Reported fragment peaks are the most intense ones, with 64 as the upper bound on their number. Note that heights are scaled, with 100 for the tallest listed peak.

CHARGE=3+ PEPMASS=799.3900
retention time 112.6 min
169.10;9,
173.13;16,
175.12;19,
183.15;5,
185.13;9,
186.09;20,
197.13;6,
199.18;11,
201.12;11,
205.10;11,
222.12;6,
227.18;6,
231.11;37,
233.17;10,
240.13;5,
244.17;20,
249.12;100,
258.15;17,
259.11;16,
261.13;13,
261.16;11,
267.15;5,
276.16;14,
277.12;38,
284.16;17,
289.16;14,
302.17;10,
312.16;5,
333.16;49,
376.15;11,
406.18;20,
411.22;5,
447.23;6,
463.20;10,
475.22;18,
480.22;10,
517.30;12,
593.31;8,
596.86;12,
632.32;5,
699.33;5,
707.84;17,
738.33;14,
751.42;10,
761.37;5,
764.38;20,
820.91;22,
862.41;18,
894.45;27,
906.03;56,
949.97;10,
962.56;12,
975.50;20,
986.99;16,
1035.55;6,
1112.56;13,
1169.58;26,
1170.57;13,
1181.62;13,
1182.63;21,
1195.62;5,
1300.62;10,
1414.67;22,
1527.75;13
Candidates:
* EFFGQFLINMGHLTEDQLEK - firm
Mods: none
Molecular formula: C109H162N26O33S
Calculated mass: 2395.1518 Da
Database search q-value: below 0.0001
Protein's organism: Myxococcus xanthus
Annotation: GQ internal (186.09) | LI-CO internal (199.18) | FG internal (205.10) | LI internal (227.18) | FL-CO internal (233.17) | a2 (249.12) | y2-H2O (258.15) | b2-H2O (259.11) | FL internal (261.16) | y2 (276.16) | b2 (277.12) | FGQ internal (333.16) | b3-H2O (406.18) | b4-H2O (463.20) | FFGQ internal (480.22) | y4 (517.30) | y5 (632.32) | y12-NH3++ (699.33) | y12++ (707.84) | b6-H2O (738.33) | y6 (761.37) | y13++ (764.38) | y14++ (820.91) | y7 (862.41) | y15++ (894.45) | y16-NH3++ (949.97) | y8 (975.50) | y17++ (986.99) | y9 (1112.56) | y10 (1169.58) | y11 (1300.62) | y12 (1414.67) | y13 (1527.75)

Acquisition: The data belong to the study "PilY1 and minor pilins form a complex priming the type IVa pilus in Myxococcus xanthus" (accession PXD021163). The sample derives from Myxococcus xanthus DK 1622. Sample details: strain: DK1622 derivative. The enzyme used for digestion was trypsin. Measured on Q Exactive.